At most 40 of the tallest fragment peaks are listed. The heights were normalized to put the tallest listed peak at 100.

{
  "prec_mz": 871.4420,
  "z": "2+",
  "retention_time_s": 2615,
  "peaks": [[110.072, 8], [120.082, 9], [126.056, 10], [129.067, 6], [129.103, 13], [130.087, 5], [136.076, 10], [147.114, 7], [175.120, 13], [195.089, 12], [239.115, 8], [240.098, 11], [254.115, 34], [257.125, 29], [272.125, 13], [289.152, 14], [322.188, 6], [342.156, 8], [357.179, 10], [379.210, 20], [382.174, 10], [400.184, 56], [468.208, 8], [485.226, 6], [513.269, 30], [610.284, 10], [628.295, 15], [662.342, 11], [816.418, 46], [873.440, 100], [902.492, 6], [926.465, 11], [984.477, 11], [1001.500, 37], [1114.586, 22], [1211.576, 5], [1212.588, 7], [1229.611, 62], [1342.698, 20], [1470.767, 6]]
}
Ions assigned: 175.120 (y1); 322.188 (y2); 379.210 (y3); 662.342 (y5); 816.418 (y7); 873.440 (y8); 1001.500 (y9); 1114.586 (y10); 1229.611 (y11); 1342.698 (y12); 1470.767 (y13); 272.125 (b2); 400.184 (b3); 513.269 (b4); 628.295 (b5); 926.465 (b8); 984.477 (y9-NH3); 1212.588 (y11-NH3); 254.115 (b2-H2O); 382.174 (b3-H2O); 610.284 (b5-H2O); 257.125 (internal QQ); 357.179 (internal QID); 120.082 (Imm-F)
Peptide: (ac)-TQQIDLQGPGPWGFR, probability 0.99
Modifications: acetylation on the N-terminus | Formula: C79H116N22O23 | Monoisotopic mass: 1740.8584 Da | Error: +6.4 ppm | Bonds covered: 11 of 14 | Protein match: PDZ and LIM domain protein 1 (PDLIM1, O00151) | Taxon: Homo sapiens

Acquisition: In terms of species, the sample is from Homo sapiens. Spectra were acquired by HCD fragmentation.